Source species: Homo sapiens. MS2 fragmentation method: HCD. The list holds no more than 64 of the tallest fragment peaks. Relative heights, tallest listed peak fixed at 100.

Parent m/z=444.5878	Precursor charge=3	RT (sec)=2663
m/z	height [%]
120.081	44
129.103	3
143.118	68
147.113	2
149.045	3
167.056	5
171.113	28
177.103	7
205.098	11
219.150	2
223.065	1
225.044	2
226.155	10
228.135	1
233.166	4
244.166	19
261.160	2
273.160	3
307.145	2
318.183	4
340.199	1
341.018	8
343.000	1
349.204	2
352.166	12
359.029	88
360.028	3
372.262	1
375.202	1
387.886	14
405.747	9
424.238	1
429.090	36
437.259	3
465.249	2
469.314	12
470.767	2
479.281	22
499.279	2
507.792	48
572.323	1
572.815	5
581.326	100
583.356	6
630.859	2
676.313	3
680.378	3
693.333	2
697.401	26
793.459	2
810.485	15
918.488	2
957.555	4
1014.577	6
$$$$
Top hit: AVFGFINNPKPK
Match confidence: firm, 99%
PTMs: none | Formula: C64H98N16O15 | Calculated mass: 1330.7398 Da | Precursor error: +1.4 ppm | Share of listed intensity explained: 75% | Backbone bonds with an ion: 11 of 11 | Neutral mass: 1330.742 Da | Order taken from the database: none
Explained peaks: {"y1": 147.113, "y2": 244.166, "y3": 372.262, "y4": 469.314, "y5": 583.356, "y6": 697.401, "y6^2+": 349.204, "y7": 810.485, "y7^2+": 405.747, "y8": 957.555, "y8^2+": 479.281, "y9": 1014.577, "y9^2+": 507.792, "y10^2+": 581.326, "y10^3+": 387.886, "y11^2+": 630.859, "b2": 171.113, "b3": 318.183, "b4": 375.202, "y1-18": 129.103, "y2-18": 226.155, "y6-17": 680.378, "y7-17": 793.459, "y8-17^2+": 470.767, "y9-17^2+": 499.279, "y10-17^2+": 572.815, "a2": 143.118, "internal FG-28": 177.103, "internal FG": 205.098, "internal IN": 228.135, "internal FI-28": 233.166, "internal FI": 261.160, "internal NPK": 340.199, "internal FGF": 352.166, "internal FGFI": 465.249, "F immonium": 120.081}